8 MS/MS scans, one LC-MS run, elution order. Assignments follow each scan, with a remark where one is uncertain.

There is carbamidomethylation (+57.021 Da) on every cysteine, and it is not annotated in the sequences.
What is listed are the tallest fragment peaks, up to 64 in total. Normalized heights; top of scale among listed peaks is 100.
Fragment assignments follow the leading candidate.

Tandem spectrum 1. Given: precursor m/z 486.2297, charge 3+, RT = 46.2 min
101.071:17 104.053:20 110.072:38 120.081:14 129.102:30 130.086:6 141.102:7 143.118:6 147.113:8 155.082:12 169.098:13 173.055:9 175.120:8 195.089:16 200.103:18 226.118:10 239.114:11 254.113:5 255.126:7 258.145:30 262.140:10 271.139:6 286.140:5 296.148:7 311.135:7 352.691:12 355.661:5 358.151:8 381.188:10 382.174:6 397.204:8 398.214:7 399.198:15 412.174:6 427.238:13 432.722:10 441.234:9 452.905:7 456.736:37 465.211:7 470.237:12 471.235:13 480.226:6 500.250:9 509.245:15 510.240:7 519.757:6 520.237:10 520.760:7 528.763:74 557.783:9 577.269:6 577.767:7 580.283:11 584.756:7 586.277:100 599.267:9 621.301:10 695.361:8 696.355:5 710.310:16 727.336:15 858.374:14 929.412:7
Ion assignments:
  147.113 y1 +K
  262.140 y2 +D
  470.237 y4 +AH
  727.336 y6 +QE
  858.374 y7 +M
  929.412 y8 +A
  465.211 y8++
  200.103 b2 +QA
  271.139 b3 +A
  399.198 b4 +Q
  129.102 y1-H2O
  130.086 y1-NH3
  710.310 y6-NH3
  355.661 y6-NH3++
  520.237 y9-H2O++
  584.756 y10-NH3++
  254.113 b3-NH3
  381.188 b4-H2O
  382.174 b4-NH3
  509.245 b5-H2O
  580.283 b6-H2O
  101.071 a1
  104.053 immonium M
  110.072 immonium H
Best candidate: QAAQQAMQEAHDK with an M+1 precursor
ID confidence: almost certain, 99%
Explained intensity: 36%; Stretches of unproven order: Q1-A2, Q8-E9, A10-H11

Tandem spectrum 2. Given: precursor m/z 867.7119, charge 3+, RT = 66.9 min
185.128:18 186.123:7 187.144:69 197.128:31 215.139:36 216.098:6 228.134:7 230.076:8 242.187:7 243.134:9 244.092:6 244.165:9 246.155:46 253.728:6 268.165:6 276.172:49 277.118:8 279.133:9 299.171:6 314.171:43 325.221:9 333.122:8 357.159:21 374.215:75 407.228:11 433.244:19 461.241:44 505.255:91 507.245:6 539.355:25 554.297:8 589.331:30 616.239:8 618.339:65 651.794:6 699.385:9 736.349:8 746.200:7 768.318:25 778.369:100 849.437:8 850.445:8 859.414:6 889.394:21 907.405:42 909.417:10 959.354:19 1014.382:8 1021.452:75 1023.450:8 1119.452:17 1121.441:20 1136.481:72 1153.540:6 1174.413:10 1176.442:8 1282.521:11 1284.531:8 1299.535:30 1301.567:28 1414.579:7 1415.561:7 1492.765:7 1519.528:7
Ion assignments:
  246.155 y2 +AR
  374.215 y3 +Q
  505.255 y4 +M
  618.339 y5 +L
  778.369 y6 +C
  907.405 y7 +E
  1021.452 y8 +N
  1136.481 y9 +D
  1299.535 y10 +Y
  1414.579 y11 +D
  215.139 b2 +TL
  539.355 b5 +KPV
  699.385 b6 +C
  1301.567 b12
  889.394 y7-H2O
  1119.452 y9-NH3
  1282.521 y10-NH3
  197.128 b2-H2O
  325.221 b3-H2O
  187.144 a2
  216.098 int(NE-CO)
  230.076 int(DN)
  242.187 int(LK)
  244.092 int(NE)
  357.159 int(PVC)
  616.239 int(PVCGSD)
Best candidate: TLKPVCGSDNNDYDNECLMQAR with an M+1 precursor
ID confidence: almost certain, 98%
Explained intensity: 65%; Stretches of unproven order: T1-L2, K3-V5, G7-N11, A21-R22

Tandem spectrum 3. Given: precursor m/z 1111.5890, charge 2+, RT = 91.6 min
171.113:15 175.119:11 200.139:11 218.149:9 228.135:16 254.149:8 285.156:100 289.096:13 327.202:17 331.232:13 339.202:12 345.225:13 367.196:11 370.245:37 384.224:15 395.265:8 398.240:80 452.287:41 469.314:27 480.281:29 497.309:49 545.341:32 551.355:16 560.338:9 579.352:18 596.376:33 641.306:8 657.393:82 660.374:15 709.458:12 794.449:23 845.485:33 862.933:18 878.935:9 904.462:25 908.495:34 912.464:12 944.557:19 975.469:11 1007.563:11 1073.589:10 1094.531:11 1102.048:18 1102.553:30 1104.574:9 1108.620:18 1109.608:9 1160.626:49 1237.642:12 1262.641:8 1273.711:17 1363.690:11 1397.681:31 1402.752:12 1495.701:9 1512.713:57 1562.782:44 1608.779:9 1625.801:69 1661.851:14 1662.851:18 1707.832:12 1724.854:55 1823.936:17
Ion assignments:
  218.149 y2 +AK
  331.232 y3 +L
  560.338 y5 +TQ
  657.393 y6 +P
  794.449 y7 +H
  908.495 y8 +N
  1007.563 y9 +V
  1108.620 y10 +T
  1237.642 y11 +E
  1397.681 y12 +C
  1512.713 y13 +D
  1625.801 y14 +L
  1724.854 y15 +V
  862.933 y15++
  1823.936 y16 +V
  912.464 y16++
  171.113 b2 +GL
  285.156 b3 +N
  398.240 b4 +L
  497.309 b5 +V
  596.376 b6 +V
  709.458 b7 +L
  1661.851 b15
  200.139 y2-H2O
  1495.701 y13-NH3
  1608.779 y14-NH3
  1707.832 y15-NH3
  480.281 b5-NH3
  579.352 b6-NH3
  370.245 a4
  469.314 a5
  228.135 int(LN)
  327.202 int(NLV)
  1662.851 b15 13C
Best candidate: GLNLVVLDCETVNHPTQLAK with an M+1 precursor
ID confidence: almost certain, 99%
Explained intensity: 65%; Stretches of unproven order: G1-L2, T16-Q17, A19-K20

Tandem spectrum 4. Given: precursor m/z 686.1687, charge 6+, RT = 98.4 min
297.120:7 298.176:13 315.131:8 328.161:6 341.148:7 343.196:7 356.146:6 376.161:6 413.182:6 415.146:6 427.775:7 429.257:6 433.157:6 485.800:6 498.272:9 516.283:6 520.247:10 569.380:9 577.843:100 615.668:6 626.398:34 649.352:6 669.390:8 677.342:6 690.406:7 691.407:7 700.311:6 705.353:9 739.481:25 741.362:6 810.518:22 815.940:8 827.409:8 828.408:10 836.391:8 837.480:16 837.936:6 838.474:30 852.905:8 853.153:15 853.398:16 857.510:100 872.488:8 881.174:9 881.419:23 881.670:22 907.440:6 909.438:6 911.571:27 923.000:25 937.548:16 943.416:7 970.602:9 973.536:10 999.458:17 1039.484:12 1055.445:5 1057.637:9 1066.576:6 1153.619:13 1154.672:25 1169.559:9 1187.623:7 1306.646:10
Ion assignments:
  827.409 y6
  1039.484 y8 +PD
  520.247 y8++
  1306.646 y11 +PGL
  328.161 b3 +VNN
  1169.559 y21-NH3++
  828.408 y6 13C
Best candidate: VNNFLLSDNMPKDEHGNKGFLCGSKPGLPDCYFLPK with an M+3 precursor
ID confidence: about even, 40%
Not ruled out: VNNFLLSDN(deam)MPKDEHGNKGFLCGSKPGLPDCYFLPK with an M+2 precursor [less likely, 10%]; VNNFLLSDNMPKDEHGN(deam)KGFLCGSKPGLPDCYFLPK with an M+2 precursor [less likely, 5%]; another sequence or form [about even, 45%]
The 1 Da shift has two readings: isotope or deamidation.

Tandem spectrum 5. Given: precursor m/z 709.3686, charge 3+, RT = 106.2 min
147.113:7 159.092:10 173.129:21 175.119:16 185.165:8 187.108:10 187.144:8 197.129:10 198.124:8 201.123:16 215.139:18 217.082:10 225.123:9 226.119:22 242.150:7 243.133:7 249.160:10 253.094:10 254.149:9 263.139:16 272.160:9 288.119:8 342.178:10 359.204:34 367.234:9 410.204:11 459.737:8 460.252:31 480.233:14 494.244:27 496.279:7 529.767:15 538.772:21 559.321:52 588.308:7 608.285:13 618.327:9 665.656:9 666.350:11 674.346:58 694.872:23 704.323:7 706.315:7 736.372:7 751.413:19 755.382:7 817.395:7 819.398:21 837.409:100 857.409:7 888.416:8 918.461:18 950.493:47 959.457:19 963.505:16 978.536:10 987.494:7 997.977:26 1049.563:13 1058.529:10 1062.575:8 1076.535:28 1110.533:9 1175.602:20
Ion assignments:
  175.119 y1 +R
  359.204 y3 +PS
  460.252 y4 +T
  559.321 y5 +V
  674.346 y6 +D
  837.409 y7 +Y
  950.493 y8 +I
  1049.563 y9 +V
  242.150 b2 +IQ
  819.398 b7
  410.204 b7++
  918.461 b8 +V
  459.737 b8++
  1076.535 b10 +SA
  538.772 b10++
  1175.602 b11 +V
  588.308 b11++
  342.178 y3-NH3
  225.123 b2-NH3
  987.494 b9-H2O
  1058.529 b10-H2O
  529.767 b10-H2O++
  173.129 int(VT-CO)
  187.108 int(VS)
  201.123 int(VT)
  253.094 int(HD)
Best candidate: IQHDPLDVSAVIYDVTPSR with an M+1 precursor
ID confidence: almost certain, 99%
Explained intensity: 58%; Stretches of unproven order: I1-Q2, H3-D7, S9-A10, P17-S18

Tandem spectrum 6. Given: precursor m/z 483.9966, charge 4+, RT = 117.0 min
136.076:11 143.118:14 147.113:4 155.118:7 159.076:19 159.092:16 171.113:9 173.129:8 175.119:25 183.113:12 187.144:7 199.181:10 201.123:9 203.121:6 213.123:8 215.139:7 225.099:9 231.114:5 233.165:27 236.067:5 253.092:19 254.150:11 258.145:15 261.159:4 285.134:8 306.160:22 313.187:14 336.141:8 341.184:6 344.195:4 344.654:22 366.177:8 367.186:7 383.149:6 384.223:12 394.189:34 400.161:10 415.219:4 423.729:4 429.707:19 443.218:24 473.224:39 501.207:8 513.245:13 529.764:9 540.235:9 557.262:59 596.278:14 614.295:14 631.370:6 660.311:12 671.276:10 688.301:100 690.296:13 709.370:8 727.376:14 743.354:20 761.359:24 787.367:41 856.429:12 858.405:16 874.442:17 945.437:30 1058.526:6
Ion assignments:
  175.119 y1 +R
  306.160 y2 +M
  443.218 y3 +H
  557.262 y4 +N
  688.301 y5 +M
  344.654 y5++
  787.367 y6 +V
  394.189 y6++
  858.405 y7 +A
  429.707 y7++
  945.437 y8 +S
  473.224 y8++
  1058.526 y9 +L
  529.764 y9++
  261.159 b2 +FL
  513.245 b4 +DH
  660.311 b5 +F
  761.359 b6 +T
  874.442 b7 +L
  540.235 y4-NH3
  671.276 y5-NH3
  336.141 y5-NH3++
  743.354 b6-H2O
  856.429 b7-H2O
  233.165 a2
  143.118 int(AV-CO)
  159.076 int(SA)
  171.113 int(AV)
  173.129 int(LS-CO)
  183.113 int(LS-H2O)
  187.144 int(TL-CO)
  201.123 int(LS)
  203.121 int(VM-CO)
  215.139 int(TL)
  225.099 int(DH-CO)
  231.114 int(VM)
  253.092 int(DH)
  258.145 int(SAV)
  285.134 int(HF)
  366.177 int(LDH)
  383.149 int(MNH)
  400.161 int(DHF)
  501.207 int(DHFT)
Best candidate: FLDHFTLLSAVMNHMR with an M+1 precursor
ID confidence: almost certain, 99%
Explained intensity: 80%; Stretches of unproven order: F1-L2, D3-H4

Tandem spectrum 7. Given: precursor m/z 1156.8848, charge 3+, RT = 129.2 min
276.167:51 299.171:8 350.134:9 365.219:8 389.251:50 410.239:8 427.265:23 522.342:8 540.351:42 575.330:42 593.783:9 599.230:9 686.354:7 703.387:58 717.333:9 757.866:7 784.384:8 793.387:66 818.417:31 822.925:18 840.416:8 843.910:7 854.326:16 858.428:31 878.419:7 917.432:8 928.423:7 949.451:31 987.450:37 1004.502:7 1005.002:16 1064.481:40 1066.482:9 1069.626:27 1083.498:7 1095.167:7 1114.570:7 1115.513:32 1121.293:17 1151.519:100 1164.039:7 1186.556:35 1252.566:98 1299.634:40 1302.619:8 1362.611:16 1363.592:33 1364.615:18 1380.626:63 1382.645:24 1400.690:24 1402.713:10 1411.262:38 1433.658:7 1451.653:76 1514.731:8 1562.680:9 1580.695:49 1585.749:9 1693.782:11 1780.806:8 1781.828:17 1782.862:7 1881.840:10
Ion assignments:
  276.167 y2 +TR
  389.251 y3 +L
  575.330 y4 +W
  703.387 y5 +Q
  818.417 y6 +D
  949.451 y7 +M
  1064.481 y8 +D
  1151.519 y9 +S
  1252.566 y10 +T
  1380.626 y11 +Q
  1451.653 y12 +A
  1580.695 y13 +E
  1693.782 y14 +L
  1780.806 y15 +S
  1881.840 y16 +T
  858.428 b8
  987.450 b9 +E
  1115.513 b10 +Q
  1186.556 b11 +A
  593.783 b11++
  1299.634 b12 +L
  1400.690 b13 +T
  1514.731 b14 +N
  757.866 b14++
  1585.749 b15 +A
  793.387 b15++
  843.910 b16++ +T
  1382.645 b26++
  686.354 y5-NH3
  1362.611 y11-H2O
  1363.592 y11-NH3
  1433.658 y12-H2O
  717.333 y12-H2O++
  1562.680 y13-H2O
  599.230 b6-H2O
  840.416 b8-H2O
  784.384 b15-H2O++
  878.419 b17-H2O++
Best candidate: AAEESEKLEQALTNATSLEAQTSDMDQWLTR with an M+2 precursor
ID confidence: almost certain, 99%
Explained intensity: 76%; Stretches of unproven order: A1-L8, T30-R31

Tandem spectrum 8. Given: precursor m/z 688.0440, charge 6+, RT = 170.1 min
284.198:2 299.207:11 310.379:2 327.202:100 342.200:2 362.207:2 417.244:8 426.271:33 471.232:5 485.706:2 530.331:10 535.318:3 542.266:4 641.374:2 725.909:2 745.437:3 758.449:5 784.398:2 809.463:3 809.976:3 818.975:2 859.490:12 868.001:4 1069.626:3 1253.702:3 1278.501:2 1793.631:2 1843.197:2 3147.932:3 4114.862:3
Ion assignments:
  417.244 y3 +ELR
  530.331 y4 +L
  758.449 y6 +DI
  859.490 y7 +T
  1069.626 y9 +PL
  535.318 y9++
  342.200 b3 +DLL
  1253.702 b11
  868.001 b16++
  809.463 b15-H2O++
  284.198 int(VIA)
Best candidate: DLLEDKLANKIPVVSVIAIMGTTEESAVDPLTDILELR with an M+2 precursor
ID confidence: about even, 55%
Not ruled out: another sequence or form [about even, 45%]

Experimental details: This sample is of Nematostella vectensis origin. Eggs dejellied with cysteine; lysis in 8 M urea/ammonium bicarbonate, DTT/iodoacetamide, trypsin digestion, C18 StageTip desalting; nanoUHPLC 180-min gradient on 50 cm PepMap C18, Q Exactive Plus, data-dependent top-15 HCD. For digestion, trypsin was used. Fragmentation technique: HCD.